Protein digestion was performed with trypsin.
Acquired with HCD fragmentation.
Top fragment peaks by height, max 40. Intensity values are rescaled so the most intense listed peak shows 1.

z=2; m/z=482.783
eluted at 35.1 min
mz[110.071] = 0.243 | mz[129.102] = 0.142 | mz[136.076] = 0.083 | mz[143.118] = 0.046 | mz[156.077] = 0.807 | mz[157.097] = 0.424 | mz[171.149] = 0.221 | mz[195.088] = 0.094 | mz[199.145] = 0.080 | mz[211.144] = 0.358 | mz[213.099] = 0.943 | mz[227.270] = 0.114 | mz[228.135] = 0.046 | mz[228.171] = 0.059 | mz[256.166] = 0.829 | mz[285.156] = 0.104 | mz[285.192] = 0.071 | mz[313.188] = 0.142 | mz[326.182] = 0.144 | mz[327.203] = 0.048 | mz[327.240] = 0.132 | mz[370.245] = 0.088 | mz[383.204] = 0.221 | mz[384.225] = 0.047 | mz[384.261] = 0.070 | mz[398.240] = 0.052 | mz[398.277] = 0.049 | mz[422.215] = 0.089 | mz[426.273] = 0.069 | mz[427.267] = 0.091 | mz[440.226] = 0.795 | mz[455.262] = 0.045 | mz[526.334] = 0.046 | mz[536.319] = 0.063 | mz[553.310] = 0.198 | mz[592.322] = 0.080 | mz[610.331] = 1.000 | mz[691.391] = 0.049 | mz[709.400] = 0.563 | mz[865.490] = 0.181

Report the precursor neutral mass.
963.551 Da, from (m/z − 1.00728) × 2.

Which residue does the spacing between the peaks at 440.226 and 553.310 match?
The residue matching the gap of 113.084 is leucine or isoleucine (L/I), residue mass 113.084.

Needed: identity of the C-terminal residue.
It is histidine (H).

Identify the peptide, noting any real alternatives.
VGVVGIGGLGH
Match probability: 99%
Runners-up: n/a

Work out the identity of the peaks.
610.331 → y7
213.099 → y2
256.166 → b3
156.077 → y1
440.226 → y5
709.400 → y8
157.097 → b2
110.071 → immonium H
383.204 → y4
171.149 → int VV-CO
553.310 → y6
865.490 → y10
326.182 → y3
129.102 → a2
313.188 → int GVVG
285.156 → int GIGG
195.088 → y2-H2O
199.145 → int VV
228.171 → a3
327.203 → int VGIG
228.135 → int GIG

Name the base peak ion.
The peak at m/z 610.331 is the ion y7, which here means the last 7 residues (GIGGLGH), charge 1+.

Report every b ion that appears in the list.
b2 and b3.

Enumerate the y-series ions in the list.
y1, y2, y3, y4, y5, y6, y7, y8 and y10.

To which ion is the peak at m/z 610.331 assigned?
Peak at m/z 610.331, assigned y7: the last 7 residues (GIGGLGH), charge 1+.